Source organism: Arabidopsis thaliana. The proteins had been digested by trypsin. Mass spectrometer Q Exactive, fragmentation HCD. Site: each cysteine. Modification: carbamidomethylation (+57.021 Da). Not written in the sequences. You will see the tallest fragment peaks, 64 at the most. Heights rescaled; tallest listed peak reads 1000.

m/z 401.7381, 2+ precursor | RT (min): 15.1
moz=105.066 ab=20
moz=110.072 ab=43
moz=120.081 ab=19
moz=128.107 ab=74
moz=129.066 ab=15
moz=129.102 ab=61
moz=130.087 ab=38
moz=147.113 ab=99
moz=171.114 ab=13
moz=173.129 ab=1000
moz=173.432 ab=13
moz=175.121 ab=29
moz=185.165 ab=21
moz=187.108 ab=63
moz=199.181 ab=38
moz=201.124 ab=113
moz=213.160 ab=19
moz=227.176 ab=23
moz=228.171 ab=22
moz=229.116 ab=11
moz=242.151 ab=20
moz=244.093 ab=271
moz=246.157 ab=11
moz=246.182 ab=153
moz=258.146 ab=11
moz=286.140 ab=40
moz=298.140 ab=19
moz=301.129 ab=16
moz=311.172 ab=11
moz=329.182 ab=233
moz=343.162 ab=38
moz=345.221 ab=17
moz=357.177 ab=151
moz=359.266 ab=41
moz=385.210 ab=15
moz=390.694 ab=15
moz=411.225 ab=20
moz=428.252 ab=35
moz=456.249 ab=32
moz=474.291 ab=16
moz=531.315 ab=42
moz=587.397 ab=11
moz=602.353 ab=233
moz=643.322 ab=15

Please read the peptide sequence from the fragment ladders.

The precursor's neutral mass is 801.462 Da, given m/z 401.7381 and charge 2+.

Series: y; read from: C-terminus; start: water plus a proton (19.018):
y1 147.113: +128.095 = K
y2 246.182: +99.069 = V
y3 359.266: +113.084 = L/I
y4 474.291: +115.025 = D
y5 531.315: +57.024 = G
y6 602.353: +71.038 = A
Last y -> MH+ (whole peptide): 200.12 = maybe L/I + S, or T + V; order not shown

From a start of one proton (1.007), the b ions read from the N-terminal end:
b2 201.124: +200.117 = maybe L/I + S, or T + V; order not shown
b? 329.182: +128.058 = maybe Q, or A + G; order not shown

Result: (200.117 Da)AGDLVK, incomplete where a mass is shown. L is written for L/I.

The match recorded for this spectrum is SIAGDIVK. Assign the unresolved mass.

SI accounts for the 200.117 gap (calc. 200.116).
The peptide's calculated mass is 801.460 Da.

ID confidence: 99%
Peak labels:
- 129.066: internal-AG
- 129.102: y1-H2O
- 130.087: y1-NH3
- 147.113: y1
- 173.129: a2
- 185.165: internal-IV-CO
- 201.124: b2
- 213.160: internal-IV
- 228.171: y2-H2O
- 242.151: internal-IAG
- 244.093: internal-AGD
- 246.182: y2
- 286.140: internal-GDI
- 311.172: b4-H2O
- 329.182: b4
- 357.177: internal-IAGD
- 359.266: y3
- 385.210: internal-GDIV
- 474.291: y4
- 531.315: y5
- 602.353: y6